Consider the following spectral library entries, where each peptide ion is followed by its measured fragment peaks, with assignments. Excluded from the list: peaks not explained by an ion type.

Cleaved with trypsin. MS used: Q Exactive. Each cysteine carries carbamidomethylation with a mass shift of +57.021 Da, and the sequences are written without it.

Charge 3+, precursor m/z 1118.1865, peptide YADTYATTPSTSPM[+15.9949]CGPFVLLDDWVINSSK
136.076	73	imm(Y)
147.113	16	y1
155.082	14	GP internal
159.092	30	imm(W)
185.092	9	PS internal
207.113	18	a2
217.082	10	DT internal
234.146	27	y2
235.108	32	b2
237.123	27	TY-28 internal
245.096	35	PM[+15.9949] internal
245.129	27	PF internal
265.119	27	TY internal
288.119	14	ADT internal
318.144	16	TYA-18 internal
321.177	38	y3
336.156	19	TYA internal
344.196	13	PFV internal
350.136	31	b3
401.180	15	DWV internal
405.126	12	PM[+15.9949]C internal
417.140	15	DDW internal
418.194	23	y4-17
433.174	31	b4-18
435.221	87	y4
451.182	35	b4
457.229	10	LLDD internal
516.209	34	DDWV internal
548.304	92	y5
617.255	11	PSTSPM[+15.9949] internal
647.371	35	y6
768.316	11	b7-18
833.455	43	y7
869.365	30	b8-18
887.373	8	b8
948.465	28	y8
1047.498	10	y18(2+)
1063.509	53	y9
1176.595	55	y10
1289.669	100	y11
1632.856	12	y14
How sure: 0.99

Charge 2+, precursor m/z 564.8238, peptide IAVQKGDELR
157.134	19	a2
175.119	24	y1
185.128	53	b2
288.203	23	y2
414.712	33	y7-17(2+)
589.291	74	y5
717.388	100	y6
845.450	43	y7
944.506	40	y8
How sure: 0.99

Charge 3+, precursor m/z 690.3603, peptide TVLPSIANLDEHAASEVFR
110.071	15	imm(H)
120.081	6	imm(F)
157.097	11	PS-28 internal
157.133	3	IA-28 internal
167.081	9	PS-18 internal
173.128	100	a2
175.118	10	y1
183.148	3	LP-28 internal
185.092	21	PS internal
185.128	2	IA internal
186.086	3	AN internal
201.123	69	b2
211.144	2	LP internal
228.133	2	NL internal
267.109	2	EH internal
280.165	11	LPS-18 internal
298.175	11	LPS internal
299.172	3	IAN internal
305.160	2	y2-17
314.206	3	b3
322.187	3	y2
369.213	6	PSIA internal
414.199	2	ANLD internal
421.255	6	y3
483.254	3	PSIAN internal
637.327	11	y5
708.362	22	y6
779.402	35	y7
916.455	28	y8
1027.494	3	y9-18
1045.499	18	y9
1160.534	19	y10
1273.603	4	y11
1274.616	5	y11 isotope
1387.637	22	y12
1458.682	38	y13
1571.774	7	y14
1641.793	4	y15-17
1658.806	14	y15
1755.846	14	y16
How sure: 0.99

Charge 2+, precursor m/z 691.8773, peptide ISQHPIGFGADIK
101.071	13	imm(Q)
110.072	41	imm(H)
120.081	4	imm(F)
129.102	19	y1-18
130.087	13	y1-17
147.113	27	y1
201.124	3	b2
235.119	16	HP internal
260.197	23	y2
268.166	4	PIG internal
301.187	4	a3
311.172	7	b3-18
329.183	7	b3
335.147	4	SQH-18 internal
353.159	4	SQH internal
415.235	4	PIGF internal
438.246	27	a4
466.242	20	b4
503.281	7	y5
543.294	6	PIGFGA internal
650.351	7	y6
676.377	5	b6
707.373	29	y7
820.457	11	y8
880.468	6	b8
899.502	6	y9-18
917.510	100	y9
1036.557	4	y10-18
1054.566	6	y10
1123.555	24	b11
How sure: 0.99